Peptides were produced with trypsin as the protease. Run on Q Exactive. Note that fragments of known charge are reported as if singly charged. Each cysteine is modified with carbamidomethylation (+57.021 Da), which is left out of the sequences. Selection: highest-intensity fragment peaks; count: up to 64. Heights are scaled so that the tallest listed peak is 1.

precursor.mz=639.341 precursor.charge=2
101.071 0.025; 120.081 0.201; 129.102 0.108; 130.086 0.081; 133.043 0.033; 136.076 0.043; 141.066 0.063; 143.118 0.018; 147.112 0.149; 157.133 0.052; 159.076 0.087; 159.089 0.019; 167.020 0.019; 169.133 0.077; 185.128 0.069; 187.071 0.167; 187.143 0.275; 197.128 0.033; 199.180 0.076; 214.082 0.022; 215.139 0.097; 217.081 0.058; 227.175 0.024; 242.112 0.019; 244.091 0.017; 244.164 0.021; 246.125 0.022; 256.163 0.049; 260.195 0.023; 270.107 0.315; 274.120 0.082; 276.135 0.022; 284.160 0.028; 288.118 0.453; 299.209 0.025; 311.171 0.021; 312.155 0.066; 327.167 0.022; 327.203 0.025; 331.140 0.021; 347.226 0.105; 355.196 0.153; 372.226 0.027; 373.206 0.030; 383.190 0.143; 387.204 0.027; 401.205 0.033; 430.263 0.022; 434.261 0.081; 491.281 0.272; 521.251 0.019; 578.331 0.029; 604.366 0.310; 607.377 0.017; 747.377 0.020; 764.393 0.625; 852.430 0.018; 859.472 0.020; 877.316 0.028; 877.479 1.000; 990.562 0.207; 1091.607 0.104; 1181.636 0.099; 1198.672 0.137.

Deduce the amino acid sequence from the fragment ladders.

Precursor m/z 639.341, charge 2+, neutral mass 1276.667 Da.

y ions, from the C-terminus, starting at water plus a proton (19.018):
y1 147.112: +128.094 = K
y2 260.195: +113.083 = L/I
y3 347.226: +87.031 = S
y4 434.261: +87.035 = S
y5 491.281: +57.020 = G
y6 604.366: +113.085 = L/I
y7 764.393: +160.027 = C(+57.02)
y8 877.479: +113.086 = L/I
y9 990.562: +113.083 = L/I
y10 1091.607: +101.045 = T
MH+ exceeds the last y ion by 186.07, corresponding to tentatively W, or A + D, or E + G, order unknown

We read the b series from the N-terminus, starting from a proton (1.007):
b ion 187.071: +186.064 = tentatively W, or A + D, or E + G, order unknown
b ion 288.118: +101.047 = T
b ion 401.205: +113.087 = L/I

Reading, N- to C-terminus: (186.064 Da)TLLCLGSSLK (unresolved stretches are given as masses). L = Leu or Ile.

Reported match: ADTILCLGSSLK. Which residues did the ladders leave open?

The gap of 186.064 is AD, calculated 186.064.
Total: 1276.670 Da calculated, 1276.667 Da from the precursor.

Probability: 99%
What each peak is:
129.10,y1-H2O+
130.09,y1-NH3+
133.04,Imm-C(cam)
147.11,y1+
159.08,a2+
187.07,b2+
187.14,internal TI-CO
197.13,internal TI-H2O
199.18,internal IL-CO
215.14,internal TI
217.08,internal DT
227.18,internal IL
246.13,internal LC-CO
260.20,y2+
270.11,b3-H2O+
274.12,internal LC
288.12,b3+
331.14,internal CLG
347.23,y3+
373.21,a4+
383.19,b4-H2O+
387.20,internal ILC
401.21,b4+
434.26,y4+
491.28,y5+
604.37,y6+
764.39,y7+
859.47,y8-H2O+
877.48,y8+
990.56,y9+
1091.61,y10+